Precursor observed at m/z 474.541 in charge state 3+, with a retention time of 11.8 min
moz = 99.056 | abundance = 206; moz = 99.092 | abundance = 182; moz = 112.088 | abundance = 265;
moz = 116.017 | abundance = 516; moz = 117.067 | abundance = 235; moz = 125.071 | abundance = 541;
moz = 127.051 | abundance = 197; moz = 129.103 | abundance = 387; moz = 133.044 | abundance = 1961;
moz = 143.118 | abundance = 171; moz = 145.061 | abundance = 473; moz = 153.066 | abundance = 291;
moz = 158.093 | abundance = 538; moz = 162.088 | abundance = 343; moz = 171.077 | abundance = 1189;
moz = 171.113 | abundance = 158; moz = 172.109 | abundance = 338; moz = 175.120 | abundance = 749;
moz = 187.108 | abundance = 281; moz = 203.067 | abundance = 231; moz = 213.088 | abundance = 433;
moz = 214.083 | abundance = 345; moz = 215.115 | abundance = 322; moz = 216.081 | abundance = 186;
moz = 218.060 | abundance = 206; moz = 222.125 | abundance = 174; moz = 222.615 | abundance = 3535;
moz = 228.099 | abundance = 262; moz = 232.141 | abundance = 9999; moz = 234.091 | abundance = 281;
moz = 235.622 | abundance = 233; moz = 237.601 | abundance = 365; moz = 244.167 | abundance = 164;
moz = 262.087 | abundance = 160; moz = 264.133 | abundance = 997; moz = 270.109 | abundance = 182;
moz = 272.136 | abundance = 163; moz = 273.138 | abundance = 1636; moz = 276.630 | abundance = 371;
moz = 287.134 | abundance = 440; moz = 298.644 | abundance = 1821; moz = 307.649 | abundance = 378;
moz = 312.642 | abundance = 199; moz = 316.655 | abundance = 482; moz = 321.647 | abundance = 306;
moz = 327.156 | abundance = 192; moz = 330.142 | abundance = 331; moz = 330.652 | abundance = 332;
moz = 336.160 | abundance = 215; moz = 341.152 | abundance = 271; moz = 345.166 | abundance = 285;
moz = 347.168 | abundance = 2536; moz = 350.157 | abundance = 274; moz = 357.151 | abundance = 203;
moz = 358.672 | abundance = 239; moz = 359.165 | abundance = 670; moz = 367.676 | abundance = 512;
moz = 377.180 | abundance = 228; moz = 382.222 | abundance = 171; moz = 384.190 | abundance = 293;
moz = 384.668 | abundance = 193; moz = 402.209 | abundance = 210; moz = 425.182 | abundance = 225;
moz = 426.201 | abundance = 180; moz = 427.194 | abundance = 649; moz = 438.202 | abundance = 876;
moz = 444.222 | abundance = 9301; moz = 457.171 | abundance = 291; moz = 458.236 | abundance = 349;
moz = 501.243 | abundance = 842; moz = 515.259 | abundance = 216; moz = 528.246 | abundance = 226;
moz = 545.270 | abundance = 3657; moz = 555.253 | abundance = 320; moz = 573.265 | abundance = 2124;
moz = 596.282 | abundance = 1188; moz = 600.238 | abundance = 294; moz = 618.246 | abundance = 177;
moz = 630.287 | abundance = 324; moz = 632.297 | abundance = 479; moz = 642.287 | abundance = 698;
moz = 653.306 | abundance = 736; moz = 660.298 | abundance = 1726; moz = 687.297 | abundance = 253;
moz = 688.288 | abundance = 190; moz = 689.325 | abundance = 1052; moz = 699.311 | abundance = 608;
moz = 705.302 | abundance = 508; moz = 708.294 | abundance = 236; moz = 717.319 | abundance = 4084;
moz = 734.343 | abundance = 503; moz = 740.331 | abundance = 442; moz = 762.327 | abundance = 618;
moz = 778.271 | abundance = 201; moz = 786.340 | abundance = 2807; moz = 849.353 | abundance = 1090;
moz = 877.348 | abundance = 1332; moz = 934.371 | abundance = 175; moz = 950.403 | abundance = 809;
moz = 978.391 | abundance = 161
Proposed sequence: SDRDVSGC[+57.0215]TPDGR (confident)
Chemical formula: C53H88N20O24S
Calculated mass: 1420.6001 Da
Explained intensity: 73%
Bonds covered: 11 of 12
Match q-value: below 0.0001
Residues whose order the peaks leave open: S1-D2
Assignments: 175.120 [y1], 232.141 [y2], 347.168 [y3], 444.222 [y4], 222.615 [y4(2+)], 545.270 [y5], 273.138 [y5(2+)], 705.302 [y6], 762.327 [y7], 849.353 [y8], 425.182 [y8(2+)], 203.067 [b2], 359.165 [b3], 237.601 [b4(2+)], 573.265 [b5], 287.134 [b5(2+)], 660.298 [b6], 330.652 [b6(2+)], 717.319 [b7], 877.348 [b8], 978.391 [b9], 158.093 [y1-17], 215.115 [y2-17], 330.142 [y3-17], 427.194 [y4-17], 528.246 [y5-17], 264.133 [y5-18(2+)], 687.297 [y6-18], 457.171 [b4-17], 555.253 [b5-18], 642.287 [b6-18], 321.647 [b6-18(2+)], 699.311 [b7-18], 350.157 [b7-18(2+)], 632.297 [a6], 689.325 [a7], 950.403 [a9], 117.067 [int(SG-28)], 127.051 [int(SG-18)], 145.061 [int(SG)], 187.108 [int(VS)], 213.088 [int(PD)], 218.060 [int(GC[+57.0215])], 234.091 [int(C[+57.0215]T-28)], 262.087 [int(C[+57.0215]T)], 270.109 [int(PDG)], 272.136 [int(DR)], 458.236 [int(RDVS)], 112.088 [Imm-R-17], 133.044 [Imm-C(cam)]

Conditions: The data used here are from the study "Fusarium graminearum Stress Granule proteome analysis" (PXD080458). The sample comes from Fusarium graminearum. Sample details: extract: stress granule-enriched fraction. Proteolysis: trypsin. The spectra were recorded on Q Exactive.